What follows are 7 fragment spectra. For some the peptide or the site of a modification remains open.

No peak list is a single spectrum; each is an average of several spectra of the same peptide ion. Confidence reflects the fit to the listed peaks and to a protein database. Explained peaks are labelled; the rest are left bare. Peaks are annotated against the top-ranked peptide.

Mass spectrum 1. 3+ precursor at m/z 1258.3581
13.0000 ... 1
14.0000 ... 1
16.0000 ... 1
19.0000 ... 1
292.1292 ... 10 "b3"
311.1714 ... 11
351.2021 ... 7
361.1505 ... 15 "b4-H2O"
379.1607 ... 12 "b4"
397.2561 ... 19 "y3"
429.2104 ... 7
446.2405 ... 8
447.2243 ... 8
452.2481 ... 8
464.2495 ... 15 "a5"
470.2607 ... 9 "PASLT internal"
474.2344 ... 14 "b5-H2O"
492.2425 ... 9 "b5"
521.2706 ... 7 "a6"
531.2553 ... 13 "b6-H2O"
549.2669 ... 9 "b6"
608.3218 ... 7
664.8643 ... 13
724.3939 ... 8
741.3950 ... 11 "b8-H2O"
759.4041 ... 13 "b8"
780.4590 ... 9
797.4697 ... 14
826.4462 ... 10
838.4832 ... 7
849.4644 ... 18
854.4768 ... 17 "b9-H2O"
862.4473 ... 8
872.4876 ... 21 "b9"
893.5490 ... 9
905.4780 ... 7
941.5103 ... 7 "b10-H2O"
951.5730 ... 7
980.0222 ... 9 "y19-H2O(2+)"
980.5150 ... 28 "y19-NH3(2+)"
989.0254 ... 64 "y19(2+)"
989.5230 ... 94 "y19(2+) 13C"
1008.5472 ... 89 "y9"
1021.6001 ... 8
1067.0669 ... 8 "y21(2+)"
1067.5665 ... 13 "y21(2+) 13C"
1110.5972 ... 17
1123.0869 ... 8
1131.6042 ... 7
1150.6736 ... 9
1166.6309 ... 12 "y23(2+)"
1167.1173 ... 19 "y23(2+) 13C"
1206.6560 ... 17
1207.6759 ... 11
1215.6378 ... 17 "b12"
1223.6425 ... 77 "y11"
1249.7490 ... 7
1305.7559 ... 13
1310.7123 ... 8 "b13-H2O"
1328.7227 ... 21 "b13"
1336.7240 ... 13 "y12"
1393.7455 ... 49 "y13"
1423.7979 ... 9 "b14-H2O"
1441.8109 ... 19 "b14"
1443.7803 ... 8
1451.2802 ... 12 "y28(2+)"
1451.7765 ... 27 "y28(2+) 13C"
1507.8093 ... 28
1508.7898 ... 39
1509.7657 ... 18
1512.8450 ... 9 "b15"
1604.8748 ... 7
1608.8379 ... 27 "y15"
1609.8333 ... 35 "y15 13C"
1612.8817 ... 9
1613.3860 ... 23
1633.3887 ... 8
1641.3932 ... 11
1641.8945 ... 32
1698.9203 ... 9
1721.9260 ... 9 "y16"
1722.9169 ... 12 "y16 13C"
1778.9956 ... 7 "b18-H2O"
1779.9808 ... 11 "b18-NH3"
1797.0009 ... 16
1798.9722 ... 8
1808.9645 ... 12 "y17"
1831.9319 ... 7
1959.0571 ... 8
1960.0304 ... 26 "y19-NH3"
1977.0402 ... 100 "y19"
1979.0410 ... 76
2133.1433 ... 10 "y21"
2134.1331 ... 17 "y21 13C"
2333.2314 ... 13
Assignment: YAGSLGPLLSQQLIAKGVPASLTNGINTPDSQIAHLK (99%)

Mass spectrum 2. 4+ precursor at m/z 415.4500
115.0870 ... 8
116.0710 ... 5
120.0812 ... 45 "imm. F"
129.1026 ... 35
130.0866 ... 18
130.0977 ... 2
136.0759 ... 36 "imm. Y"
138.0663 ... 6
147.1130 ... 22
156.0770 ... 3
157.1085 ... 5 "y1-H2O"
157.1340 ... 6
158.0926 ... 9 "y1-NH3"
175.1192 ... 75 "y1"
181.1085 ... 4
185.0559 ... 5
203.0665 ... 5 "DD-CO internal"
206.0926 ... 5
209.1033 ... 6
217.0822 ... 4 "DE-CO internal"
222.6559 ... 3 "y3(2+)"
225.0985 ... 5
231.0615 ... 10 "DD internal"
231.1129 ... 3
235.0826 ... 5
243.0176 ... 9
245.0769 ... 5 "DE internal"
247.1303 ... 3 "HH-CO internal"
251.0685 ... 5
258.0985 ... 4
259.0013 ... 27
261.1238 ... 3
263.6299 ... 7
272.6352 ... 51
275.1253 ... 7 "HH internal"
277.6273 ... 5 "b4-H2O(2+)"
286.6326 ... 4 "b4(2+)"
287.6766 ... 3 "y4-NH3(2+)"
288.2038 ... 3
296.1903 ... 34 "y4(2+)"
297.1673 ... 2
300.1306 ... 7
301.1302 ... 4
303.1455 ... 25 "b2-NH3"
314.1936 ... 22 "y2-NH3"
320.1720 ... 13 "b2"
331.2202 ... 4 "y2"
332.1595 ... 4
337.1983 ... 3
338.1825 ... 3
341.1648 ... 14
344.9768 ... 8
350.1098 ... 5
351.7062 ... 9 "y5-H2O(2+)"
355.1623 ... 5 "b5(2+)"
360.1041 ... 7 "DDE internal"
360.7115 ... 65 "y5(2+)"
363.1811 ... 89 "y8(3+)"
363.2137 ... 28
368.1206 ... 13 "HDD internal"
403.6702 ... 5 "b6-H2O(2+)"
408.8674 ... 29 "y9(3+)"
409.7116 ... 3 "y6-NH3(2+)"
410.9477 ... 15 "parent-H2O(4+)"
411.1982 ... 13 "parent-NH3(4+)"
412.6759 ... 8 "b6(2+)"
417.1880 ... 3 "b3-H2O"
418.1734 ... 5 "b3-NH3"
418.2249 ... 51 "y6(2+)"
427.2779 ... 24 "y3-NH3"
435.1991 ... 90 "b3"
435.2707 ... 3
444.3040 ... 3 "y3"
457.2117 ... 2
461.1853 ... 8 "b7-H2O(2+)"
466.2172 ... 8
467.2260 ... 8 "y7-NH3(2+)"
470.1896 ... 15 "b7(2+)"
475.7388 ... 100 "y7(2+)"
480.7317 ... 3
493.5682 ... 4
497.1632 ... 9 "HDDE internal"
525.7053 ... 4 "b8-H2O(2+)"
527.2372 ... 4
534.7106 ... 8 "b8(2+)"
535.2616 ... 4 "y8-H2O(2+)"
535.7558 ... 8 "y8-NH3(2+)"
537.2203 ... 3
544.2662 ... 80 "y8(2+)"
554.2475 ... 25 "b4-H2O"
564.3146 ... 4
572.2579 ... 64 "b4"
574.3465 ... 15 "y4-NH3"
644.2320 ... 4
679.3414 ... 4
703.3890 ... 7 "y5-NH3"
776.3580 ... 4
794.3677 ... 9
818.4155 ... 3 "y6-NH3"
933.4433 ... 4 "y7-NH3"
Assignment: YRDHHDDEFIRR (99%)
Source protein: Universal stress protein B (uspB, P0A8S5)

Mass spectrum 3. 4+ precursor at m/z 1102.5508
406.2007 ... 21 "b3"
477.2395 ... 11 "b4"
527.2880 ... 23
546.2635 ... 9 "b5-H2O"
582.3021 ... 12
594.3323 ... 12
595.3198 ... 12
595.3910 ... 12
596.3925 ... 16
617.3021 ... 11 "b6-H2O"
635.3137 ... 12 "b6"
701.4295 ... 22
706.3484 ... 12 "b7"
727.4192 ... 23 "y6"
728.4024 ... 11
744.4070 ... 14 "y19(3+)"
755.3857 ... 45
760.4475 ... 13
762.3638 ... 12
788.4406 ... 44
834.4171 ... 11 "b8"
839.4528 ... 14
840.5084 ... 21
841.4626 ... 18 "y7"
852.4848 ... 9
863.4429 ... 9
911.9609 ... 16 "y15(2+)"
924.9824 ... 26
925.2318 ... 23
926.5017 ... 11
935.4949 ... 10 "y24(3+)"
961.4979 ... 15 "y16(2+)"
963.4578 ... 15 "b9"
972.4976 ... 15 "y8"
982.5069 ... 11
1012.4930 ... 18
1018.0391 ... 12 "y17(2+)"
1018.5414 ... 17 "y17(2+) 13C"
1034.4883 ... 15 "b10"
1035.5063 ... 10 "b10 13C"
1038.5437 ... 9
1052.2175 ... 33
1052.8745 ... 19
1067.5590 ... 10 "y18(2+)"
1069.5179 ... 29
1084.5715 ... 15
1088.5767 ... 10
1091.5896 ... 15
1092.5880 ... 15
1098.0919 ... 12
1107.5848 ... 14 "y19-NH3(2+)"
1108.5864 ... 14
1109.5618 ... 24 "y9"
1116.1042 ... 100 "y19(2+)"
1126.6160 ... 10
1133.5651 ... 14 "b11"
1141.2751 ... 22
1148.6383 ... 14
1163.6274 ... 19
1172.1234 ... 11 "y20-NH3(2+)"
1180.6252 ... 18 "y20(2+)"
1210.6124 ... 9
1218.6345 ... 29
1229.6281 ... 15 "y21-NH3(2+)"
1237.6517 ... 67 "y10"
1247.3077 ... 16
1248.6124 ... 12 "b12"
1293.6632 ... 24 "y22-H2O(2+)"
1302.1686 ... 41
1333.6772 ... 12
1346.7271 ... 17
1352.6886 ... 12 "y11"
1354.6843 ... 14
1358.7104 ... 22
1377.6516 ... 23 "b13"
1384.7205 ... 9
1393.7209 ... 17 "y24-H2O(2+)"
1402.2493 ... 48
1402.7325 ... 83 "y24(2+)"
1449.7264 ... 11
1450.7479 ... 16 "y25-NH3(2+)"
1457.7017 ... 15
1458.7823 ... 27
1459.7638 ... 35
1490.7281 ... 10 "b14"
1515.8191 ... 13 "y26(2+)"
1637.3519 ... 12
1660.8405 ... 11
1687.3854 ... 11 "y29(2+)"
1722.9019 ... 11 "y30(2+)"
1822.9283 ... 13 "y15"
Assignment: YIEASAAQEAVDELLSLEN(+0.98)EPVLVNGWIDKHMNPELVNR (99%)

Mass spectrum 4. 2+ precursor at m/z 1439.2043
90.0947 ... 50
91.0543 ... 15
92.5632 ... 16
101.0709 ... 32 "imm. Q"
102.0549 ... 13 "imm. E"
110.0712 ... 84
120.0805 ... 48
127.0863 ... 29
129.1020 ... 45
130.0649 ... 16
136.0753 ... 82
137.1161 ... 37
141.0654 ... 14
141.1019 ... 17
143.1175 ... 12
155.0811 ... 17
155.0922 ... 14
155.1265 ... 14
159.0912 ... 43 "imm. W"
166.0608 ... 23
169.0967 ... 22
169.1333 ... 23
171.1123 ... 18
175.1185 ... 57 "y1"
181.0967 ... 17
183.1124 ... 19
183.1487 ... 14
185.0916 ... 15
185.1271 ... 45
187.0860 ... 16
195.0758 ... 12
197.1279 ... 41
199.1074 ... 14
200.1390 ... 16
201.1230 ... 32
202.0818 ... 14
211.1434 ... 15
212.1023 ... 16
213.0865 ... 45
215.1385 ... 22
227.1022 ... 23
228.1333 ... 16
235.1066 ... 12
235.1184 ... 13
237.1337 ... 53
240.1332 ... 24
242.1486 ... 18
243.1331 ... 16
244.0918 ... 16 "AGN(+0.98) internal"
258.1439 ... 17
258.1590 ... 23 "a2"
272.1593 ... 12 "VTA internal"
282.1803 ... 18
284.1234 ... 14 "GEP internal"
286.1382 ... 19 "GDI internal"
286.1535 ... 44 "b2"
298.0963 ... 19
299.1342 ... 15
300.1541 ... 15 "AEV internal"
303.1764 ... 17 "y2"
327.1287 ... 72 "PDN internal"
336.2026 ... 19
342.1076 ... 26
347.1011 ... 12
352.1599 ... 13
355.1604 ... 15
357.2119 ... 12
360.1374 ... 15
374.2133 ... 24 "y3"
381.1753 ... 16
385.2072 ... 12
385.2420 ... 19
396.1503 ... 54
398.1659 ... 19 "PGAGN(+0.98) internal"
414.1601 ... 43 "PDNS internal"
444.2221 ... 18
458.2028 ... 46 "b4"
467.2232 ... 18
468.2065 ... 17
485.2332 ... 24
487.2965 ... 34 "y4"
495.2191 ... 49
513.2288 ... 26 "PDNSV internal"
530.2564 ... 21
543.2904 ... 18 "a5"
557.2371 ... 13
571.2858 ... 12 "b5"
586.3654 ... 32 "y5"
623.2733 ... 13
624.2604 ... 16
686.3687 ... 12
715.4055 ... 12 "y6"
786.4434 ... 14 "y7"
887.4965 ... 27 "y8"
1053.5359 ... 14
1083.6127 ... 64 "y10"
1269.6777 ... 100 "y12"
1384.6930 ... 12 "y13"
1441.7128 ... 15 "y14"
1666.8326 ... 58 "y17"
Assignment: VWGDIPDNSVQPGAGN(+0.98)GEPVTAEVLAQR (99%)
Source protein: Multifunctional conjugation protein TraI (traI, P14565)

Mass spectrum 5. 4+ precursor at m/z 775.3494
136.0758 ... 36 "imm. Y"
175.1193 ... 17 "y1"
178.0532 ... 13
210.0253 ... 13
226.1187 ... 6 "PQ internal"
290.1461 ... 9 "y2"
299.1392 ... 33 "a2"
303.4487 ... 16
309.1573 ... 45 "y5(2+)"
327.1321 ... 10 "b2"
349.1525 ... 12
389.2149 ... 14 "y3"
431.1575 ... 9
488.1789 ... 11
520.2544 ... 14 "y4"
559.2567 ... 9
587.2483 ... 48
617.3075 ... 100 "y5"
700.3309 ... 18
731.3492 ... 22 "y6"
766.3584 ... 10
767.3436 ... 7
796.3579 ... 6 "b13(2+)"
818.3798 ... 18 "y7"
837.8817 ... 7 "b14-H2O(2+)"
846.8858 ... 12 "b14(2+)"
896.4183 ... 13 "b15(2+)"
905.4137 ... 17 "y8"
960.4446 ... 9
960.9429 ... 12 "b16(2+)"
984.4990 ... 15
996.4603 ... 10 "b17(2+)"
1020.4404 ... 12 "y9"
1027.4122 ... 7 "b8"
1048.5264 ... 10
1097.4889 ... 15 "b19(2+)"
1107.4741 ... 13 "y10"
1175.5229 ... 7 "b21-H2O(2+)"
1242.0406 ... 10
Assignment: YYNN(+0.98)DAREPKNPQTVEASDSSNPMVDR (45%); alternatively YYN(+0.98)NDAREPKNPQTVEASDSSNPMVDR (45%); alternatively YYNNDAREPKN(+0.98)PQTVEASDSSNPMVDR (10%)

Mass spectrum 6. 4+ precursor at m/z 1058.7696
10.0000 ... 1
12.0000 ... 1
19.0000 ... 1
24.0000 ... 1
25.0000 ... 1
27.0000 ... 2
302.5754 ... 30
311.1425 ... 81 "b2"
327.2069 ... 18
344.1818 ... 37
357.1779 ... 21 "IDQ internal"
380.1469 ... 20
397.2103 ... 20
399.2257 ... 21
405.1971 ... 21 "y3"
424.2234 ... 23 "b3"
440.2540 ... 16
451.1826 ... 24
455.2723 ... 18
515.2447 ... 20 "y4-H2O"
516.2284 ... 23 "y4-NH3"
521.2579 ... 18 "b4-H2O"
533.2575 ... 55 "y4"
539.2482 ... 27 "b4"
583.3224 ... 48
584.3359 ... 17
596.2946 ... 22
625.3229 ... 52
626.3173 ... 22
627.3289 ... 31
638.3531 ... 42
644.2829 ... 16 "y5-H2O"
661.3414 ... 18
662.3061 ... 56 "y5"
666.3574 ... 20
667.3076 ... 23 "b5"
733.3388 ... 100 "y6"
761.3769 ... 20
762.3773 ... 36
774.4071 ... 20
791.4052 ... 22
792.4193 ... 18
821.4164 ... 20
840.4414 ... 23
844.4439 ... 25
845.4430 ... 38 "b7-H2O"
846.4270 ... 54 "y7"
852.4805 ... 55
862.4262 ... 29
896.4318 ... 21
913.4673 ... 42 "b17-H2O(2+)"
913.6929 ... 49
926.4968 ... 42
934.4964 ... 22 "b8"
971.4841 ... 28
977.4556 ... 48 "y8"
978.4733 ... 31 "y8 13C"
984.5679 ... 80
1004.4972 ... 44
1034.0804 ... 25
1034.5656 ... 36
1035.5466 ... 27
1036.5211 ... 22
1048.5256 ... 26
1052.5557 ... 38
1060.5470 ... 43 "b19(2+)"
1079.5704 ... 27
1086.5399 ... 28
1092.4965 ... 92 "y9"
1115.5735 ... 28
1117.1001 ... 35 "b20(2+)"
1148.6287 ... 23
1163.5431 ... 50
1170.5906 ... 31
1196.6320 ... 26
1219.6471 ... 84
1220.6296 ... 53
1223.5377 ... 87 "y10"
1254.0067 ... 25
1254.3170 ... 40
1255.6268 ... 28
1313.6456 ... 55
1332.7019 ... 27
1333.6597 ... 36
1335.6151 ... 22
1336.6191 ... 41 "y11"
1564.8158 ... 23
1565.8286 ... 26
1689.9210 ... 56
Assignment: YFIDQPVAVLSNN(+0.98)RPAGYLLSASAFEALMDMLAEQEEK (45%); alternatively YFIDQPVAVLSN(+0.98)NRPAGYLLSASAFEALMDMLAEQEEK (45%)
Source protein: Antitoxin YafN (yafN, Q47156)

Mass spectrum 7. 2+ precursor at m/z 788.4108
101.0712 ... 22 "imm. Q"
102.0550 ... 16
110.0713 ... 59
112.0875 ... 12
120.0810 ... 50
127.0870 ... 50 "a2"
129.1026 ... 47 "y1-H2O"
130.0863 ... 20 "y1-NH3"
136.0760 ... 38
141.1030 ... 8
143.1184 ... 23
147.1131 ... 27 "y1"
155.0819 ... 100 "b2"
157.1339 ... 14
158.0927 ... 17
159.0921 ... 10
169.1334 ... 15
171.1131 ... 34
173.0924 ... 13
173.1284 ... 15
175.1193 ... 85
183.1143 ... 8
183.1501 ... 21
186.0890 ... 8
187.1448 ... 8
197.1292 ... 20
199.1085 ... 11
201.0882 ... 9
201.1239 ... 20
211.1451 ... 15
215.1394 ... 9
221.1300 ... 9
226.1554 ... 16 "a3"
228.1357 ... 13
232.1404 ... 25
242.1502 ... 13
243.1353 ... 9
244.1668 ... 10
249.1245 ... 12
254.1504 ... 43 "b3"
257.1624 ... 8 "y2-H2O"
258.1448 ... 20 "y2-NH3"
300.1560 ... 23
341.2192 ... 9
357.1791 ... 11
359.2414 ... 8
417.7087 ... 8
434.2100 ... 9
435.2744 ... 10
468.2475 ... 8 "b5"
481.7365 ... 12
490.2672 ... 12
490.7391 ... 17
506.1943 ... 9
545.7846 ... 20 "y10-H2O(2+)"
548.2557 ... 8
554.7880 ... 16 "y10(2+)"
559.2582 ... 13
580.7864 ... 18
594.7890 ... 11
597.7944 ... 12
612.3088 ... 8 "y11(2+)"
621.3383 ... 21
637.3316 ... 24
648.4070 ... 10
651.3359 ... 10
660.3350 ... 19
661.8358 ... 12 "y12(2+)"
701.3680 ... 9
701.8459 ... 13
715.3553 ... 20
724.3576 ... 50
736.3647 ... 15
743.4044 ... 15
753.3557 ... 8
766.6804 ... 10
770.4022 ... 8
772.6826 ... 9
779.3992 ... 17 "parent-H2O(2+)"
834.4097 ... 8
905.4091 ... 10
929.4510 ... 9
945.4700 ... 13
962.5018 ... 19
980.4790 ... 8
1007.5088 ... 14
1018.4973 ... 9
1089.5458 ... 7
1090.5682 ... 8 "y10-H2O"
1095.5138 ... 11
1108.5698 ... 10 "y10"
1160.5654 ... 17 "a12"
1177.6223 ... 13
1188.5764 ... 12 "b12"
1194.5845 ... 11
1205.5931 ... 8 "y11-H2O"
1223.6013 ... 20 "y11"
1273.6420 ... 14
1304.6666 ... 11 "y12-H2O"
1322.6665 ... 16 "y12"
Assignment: GPVVDENALIAALQK and a potassium ion in place of a proton (+37.956 Da), position not fixed by the fragments (90%)
Source protein: Glyoxylate/hydroxypyruvate reductase B (ghrB, P37666)

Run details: Biological source: Escherichia coli. Fragmentation was done with HCD.